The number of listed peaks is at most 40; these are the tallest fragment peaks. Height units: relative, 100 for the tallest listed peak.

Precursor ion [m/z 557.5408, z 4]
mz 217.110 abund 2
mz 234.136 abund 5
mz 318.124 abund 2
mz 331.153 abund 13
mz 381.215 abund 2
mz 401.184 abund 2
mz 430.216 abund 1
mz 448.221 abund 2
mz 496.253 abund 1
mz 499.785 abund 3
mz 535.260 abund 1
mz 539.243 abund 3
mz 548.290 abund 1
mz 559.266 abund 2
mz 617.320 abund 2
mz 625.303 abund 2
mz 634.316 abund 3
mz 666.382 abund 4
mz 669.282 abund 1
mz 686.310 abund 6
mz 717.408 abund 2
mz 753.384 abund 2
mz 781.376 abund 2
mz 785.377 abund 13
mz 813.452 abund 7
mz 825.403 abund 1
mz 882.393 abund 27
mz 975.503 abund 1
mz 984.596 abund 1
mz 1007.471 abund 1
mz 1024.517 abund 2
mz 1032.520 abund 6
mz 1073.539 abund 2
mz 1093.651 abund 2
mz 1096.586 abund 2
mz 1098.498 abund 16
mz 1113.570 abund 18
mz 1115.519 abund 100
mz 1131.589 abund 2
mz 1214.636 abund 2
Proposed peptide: AVRVPGHEEGVTISGLEPDHK
Est. probability: 90%
Runners-up: -
Modifications: none
Theoretical neutral mass: 2226.1393 Da
Backbone bonds with an ion: 7 of 20
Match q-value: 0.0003
From protein: Tenascin-X (TNXB, P22105)
Protein's organism: Homo sapiens
Neutral mass: 2226.134 Da
Residues the ladder does not order: A1-R3, V4-H7, T12-L16, P18-K21
What each peak is: 496.253 y4; 625.303 y5; 634.316 y18+++; 717.408 b7; 975.503 b9; 1032.520 b10; 1113.570 b11-H2O; 1131.589 b11; 1214.636 b12-H2O

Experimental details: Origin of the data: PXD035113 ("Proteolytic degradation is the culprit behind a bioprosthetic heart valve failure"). The sample was obtained from Homo sapiens. Cleaved with trypsin. Mass spectrometer used: maXis.